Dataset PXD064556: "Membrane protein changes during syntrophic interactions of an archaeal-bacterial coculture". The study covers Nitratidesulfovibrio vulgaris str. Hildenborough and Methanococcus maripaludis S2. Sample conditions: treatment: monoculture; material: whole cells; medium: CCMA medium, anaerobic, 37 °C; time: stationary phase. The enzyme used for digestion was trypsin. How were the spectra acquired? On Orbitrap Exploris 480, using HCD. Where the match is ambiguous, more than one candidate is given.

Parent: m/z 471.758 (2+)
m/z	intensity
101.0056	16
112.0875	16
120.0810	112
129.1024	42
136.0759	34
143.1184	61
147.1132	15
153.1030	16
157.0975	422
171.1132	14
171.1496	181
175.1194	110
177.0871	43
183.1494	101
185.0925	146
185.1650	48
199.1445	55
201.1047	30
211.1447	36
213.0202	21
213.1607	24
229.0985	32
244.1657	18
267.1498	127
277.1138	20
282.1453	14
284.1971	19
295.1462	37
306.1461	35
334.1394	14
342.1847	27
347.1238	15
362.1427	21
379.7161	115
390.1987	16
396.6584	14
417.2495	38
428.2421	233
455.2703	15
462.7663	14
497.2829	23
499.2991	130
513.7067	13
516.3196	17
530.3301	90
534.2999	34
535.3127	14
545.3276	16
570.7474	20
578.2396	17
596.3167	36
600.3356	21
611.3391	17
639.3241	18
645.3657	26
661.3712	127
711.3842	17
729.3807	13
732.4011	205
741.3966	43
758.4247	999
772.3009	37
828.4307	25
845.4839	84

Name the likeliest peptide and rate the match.
SPPMILER
ID confidence: 0.99

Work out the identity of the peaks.
y_6 758.4247
a_2 157.0975
y_7(2+) 428.2421
b_2 185.0925
y_5 661.3712
y_6(2+) 379.7161
y_1 175.1194
y_4 530.3301
y_6-17 741.3966
y_3 417.2495
PMI internal 342.1847
imm R-17 112.0875
PMIL internal 455.2703
b_3 282.1453

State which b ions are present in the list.
b2 and b3.

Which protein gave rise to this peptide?
5,10-methylenetetrahydromethanopterin reductase (mer, Q6M159, Methanococcus maripaludis), residues 229 to 236.

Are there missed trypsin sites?
Missed sites: 0.

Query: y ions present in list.
y1, y3, y4, y5, y6 and y7.